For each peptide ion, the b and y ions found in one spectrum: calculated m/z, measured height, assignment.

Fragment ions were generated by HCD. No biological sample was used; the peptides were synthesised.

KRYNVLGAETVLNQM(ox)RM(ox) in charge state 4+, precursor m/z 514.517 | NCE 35
[166.05:1000] (y1)
[285.20:21] (b2)
[322.15:65] (y2)
[331.19:29] (b5++)
[356.15:30] (y5++)
[378.21:91] (b10+++)
[412.69:49] (y6++)
[416.25:33] (b7++)
[451.76:184] (b8++)
[462.23:38] (y7++)
[469.19:103] (y3)
[516.29:233] (b9++)
[562.31:64] (b4)
[566.81:414] (b10++)
[597.25:167] (y4)
[616.34:126] (b11++)
[661.38:166] (b5)
[711.29:313] (y5)
[774.46:142] (b6)
[824.38:92] (y6)
[831.48:50] (b7)
[902.52:58] (b8)
[1031.56:62] (b9)
[1132.61:29] (b10)

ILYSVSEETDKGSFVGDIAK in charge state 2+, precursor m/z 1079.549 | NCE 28
[147.11:118] (y1)
[218.15:265] (y2)
[227.18:256] (b2)
[331.23:315] (y3)
[390.24:155] (b3)
[477.27:143] (b4)
[503.28:285] (y5)
[791.88:183] (y15++)
[841.42:173] (y16++)
[884.93:325] (y17++)
[893.47:264] (y9)
[914.44:135] (b17++)
[966.47:1000] (y18++)
[1021.57:248] (y10)
[1022.50:633] (b9)
[1023.01:491] (y19++)
[1136.59:240] (y11)
[1237.64:188] (y12)
[1366.68:283] (y13)
[1495.73:215] (y14)
[1582.76:448] (y15)
[1827.86:129] (b17)

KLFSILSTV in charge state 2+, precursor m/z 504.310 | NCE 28
[118.09:668] (y1)
[219.13:1000] (y2)
[242.19:89] (b2)
[295.19:7] (b5++)
[306.17:216] (y3)
[351.73:60] (b6++)
[389.25:152] (b3)
[395.25:47] (b7++)
[419.25:75] (y4)
[476.29:124] (b4)
[532.33:11] (y5)
[589.37:923] (b5)
[619.37:10] (y6)
[702.45:900] (b6)
[766.43:9] (y7)
[789.49:498] (b7)
[890.53:442] (b8)

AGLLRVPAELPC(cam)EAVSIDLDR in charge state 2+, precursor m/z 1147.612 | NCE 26
[175.12:971] (y1)
[403.23:1000] (y3)
[511.34:219] (b5)
[610.40:211] (b6)
[888.48:285] (y8)
[907.54:605] (b9)
[1020.62:164] (b10)
[1083.58:173] (y19++)
[1387.69:435] (y12)
[1406.75:141] (b13)
[1576.85:139] (b15)
[1684.82:446] (y15)
[1783.89:141] (y16)
[1891.99:889] (b18)

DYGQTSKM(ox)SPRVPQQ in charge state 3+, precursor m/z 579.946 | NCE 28
[147.08:707] (y1)
[275.14:19] (y2)
[279.10:237] (b2)
[336.12:51] (b3)
[362.71:9] (y6++)
[372.19:93] (y3)
[390.68:4] (b7++)
[464.18:49] (b4)
[471.26:9] (y4)
[507.71:17] (b9++)
[543.79:12] (y9++)
[587.31:43] (y10++)
[634.29:106] (b11++)
[637.83:106] (y11++)
[683.82:410] (b12++)
[701.86:25] (y12++)
[724.41:81] (y6)
[730.37:529] (y13++)
[732.35:78] (b13++)
[780.35:21] (b7)
[796.38:1000] (b14++)
[811.44:32] (y7)
[811.90:10] (y14++)
[927.39:15] (b8)
[958.48:19] (y8)
[1014.42:13] (b9)

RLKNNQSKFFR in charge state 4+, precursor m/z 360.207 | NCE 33
[175.12:417] (y1)
[235.13:29] (y3++)
[256.67:50] (b4++)
[270.19:389] (b2)
[299.18:26] (y4++)
[313.69:68] (b5++)
[322.19:783] (y2)
[342.70:45] (y5++)
[377.72:19] (b6++)
[390.21:27] (y9+++)
[398.29:187] (b3)
[406.72:12] (y6++)
[421.24:32] (b7++)
[463.75:33] (y7++)
[469.26:1000] (y3)
[485.28:11] (b8++)
[512.33:94] (b4)
[520.77:25] (y8++)
[597.35:133] (y4)
[626.37:68] (b5)
[684.38:190] (y5)
[754.43:18] (b6)
[812.44:44] (y6)
[841.46:17] (b7)
[926.48:16] (y7)

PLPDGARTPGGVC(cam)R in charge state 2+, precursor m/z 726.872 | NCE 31
[175.12:85] (y1)
[211.14:63] (b2)
[335.15:8] (y2)
[423.22:12] (b4)
[487.25:8] (y9++)
[491.24:6] (y4)
[515.76:1000] (y10++)
[573.28:6] (y11++)
[621.80:181] (y12++)
[645.31:90] (y6)
[678.35:31] (y13++)
[707.38:28] (b7)
[746.36:49] (y7)
[808.43:17] (b8)
[1030.52:9] (y10)
[1118.60:10] (b12)
[1242.60:10] (y12)
[1278.63:14] (b13)

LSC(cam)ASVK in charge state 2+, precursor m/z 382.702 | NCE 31
[147.11:186] (y1)
[201.12:106] (b2)
[246.18:157] (y2)
[282.64:28] (y5++)
[326.16:16] (y6++)
[333.21:259] (y3)
[404.25:239] (y4)
[564.28:367] (y5)
[651.31:1000] (y6)